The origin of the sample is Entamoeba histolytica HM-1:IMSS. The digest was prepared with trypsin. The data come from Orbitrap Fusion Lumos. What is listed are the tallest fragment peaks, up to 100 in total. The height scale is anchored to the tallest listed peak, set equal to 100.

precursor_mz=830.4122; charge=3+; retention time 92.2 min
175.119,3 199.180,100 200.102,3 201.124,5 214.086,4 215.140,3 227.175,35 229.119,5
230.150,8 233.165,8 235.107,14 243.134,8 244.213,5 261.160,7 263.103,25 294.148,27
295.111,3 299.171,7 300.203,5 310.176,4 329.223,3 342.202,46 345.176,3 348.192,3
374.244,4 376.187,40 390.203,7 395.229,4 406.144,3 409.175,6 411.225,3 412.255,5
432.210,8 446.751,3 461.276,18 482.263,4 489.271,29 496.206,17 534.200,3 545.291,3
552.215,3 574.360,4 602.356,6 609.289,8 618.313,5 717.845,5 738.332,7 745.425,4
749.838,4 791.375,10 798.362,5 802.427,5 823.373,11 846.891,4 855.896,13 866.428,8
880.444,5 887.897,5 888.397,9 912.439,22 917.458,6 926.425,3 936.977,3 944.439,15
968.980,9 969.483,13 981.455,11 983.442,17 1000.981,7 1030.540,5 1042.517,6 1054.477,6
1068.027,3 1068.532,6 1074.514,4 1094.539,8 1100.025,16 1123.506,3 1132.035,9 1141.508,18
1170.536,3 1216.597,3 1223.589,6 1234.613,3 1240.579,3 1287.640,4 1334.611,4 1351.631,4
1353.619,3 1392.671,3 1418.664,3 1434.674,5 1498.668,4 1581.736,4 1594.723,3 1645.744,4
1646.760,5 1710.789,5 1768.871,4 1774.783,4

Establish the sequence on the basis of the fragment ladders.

Given a precursor m/z of 830.4122 and a charge of 3+, the neutral mass equals 2488.215 Da.

We read the y series from the C-terminus, starting from water plus a proton (19.018):
y2 294.148: +275.130 = tentatively F + Q, or K + M(+15.99), order unknown
y3 409.175: +115.027 = D
y4 496.206: +87.031 = S
y5 609.289: +113.083 = L/I
y6 738.332: +129.043 = E
y7 866.428: +128.096 = K
y8 981.455: +115.027 = D
y9 1094.539: +113.084 = L/I
y10 1223.589: +129.050 = E
y11 1351.631: +128.042 = Q
y12 1498.668: +147.037 = M(+15.99)
y13 1645.744: +147.076 = F
y14 1774.783: +129.039 = E
Final y -> MH+: 714.44 = a gap (residues unknown)

In the b series, reading runs from the N-terminus and begins at a proton (1.007):
b2 227.175: +226.168 = perhaps L/I + L/I
b3 342.202: +115.027 = D
b4 489.271: +147.069 = F
b5 602.356: +113.085 = L/I

Across the two ladders, b 602.356 to the complement of y 1774.783: 113.09 = L/I

The steps fix [226.168]DFLLEFM[Oxidation]QELDKELSD[275.130], where a mass stands for residues that they leave open. L stands for leucine or isoleucine, which have the same mass.

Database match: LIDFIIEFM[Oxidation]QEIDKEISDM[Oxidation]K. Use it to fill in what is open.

The gap of 226.168 is LI, calculated 226.168.
The gap of 275.130 is M[Oxidation]K, calculated 275.130.
The peptide's calculated mass is 2488.212 Da.

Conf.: near certain, 99%
Ions assigned: a2 (199.180), b3 (342.202), internal IDF (376.187), b2 (227.175), b4 (489.271), y2 (294.148), internal DF (263.103), y15-CH4SO²⁺ (912.439), a4 (461.276), y4 (496.206), y18-CH4SO²⁺ (1100.025), y15²⁺ (944.439), internal DF-CO (235.107), y16-CH4SO²⁺+i (969.483), y14-CH4SO²⁺ (855.896), y13²⁺ (823.373), y8 (981.455), y13-CH4SO²⁺ (791.375), y14²⁺+i (888.397), y16-CH4SO²⁺ (968.980), y18²⁺ (1132.035), y7 (866.428), internal IE (243.134), y2-CH4SO (230.150), y4-CH4SO (432.210), y5 (609.289), internal FI-CO (233.165), y9 (1094.539), internal FI (261.160), y16²⁺ (1000.981), internal IEF (390.203), y6 (738.332), y8-CH4SO (917.458), y3 (409.175), y10 (1223.589), b5 (602.356), y17-CH4SO²⁺ (1042.517), y12-CH4SO (1434.674), y14²⁺ (887.897), y14-CH4SO (1710.789), y13+i (1646.760), internal ID (229.119), y9-CH4SO (1030.540), y7-CH4SO (802.427), internal IS (201.124), y12-CH4SO²⁺ (717.845), y12²⁺ (749.838), y11 (1351.631), y13-CH4SO (1581.736), y12 (1498.668), y11-NH3 (1334.611), y14 (1774.783), internal FII (374.244), y11-CH4SO (1287.640), y17²⁺ (1074.514), a5 (574.360), y13 (1645.744), internal EFM[Oxidation]Q (552.215), internal FM[Oxidation] (295.111), y5-CH4SO (545.291), y18-NH3²⁺ (1123.506), y3-CH4SO (345.176), internal IE-CO (215.140)
Probable co-eluting peptide: QAVIIGYFSDASVSAGQNSDATYK, charge 3, m/z 831.40; its peaks: b2 (200.102), b3 (299.171), y2 (310.176), y3 (411.225), b4 (412.255), y4 (482.263), b7 (745.425), y7 (798.362), y8 (926.425), y9 (983.442), y10 (1054.477), y11 (1141.508), y12 (1240.579)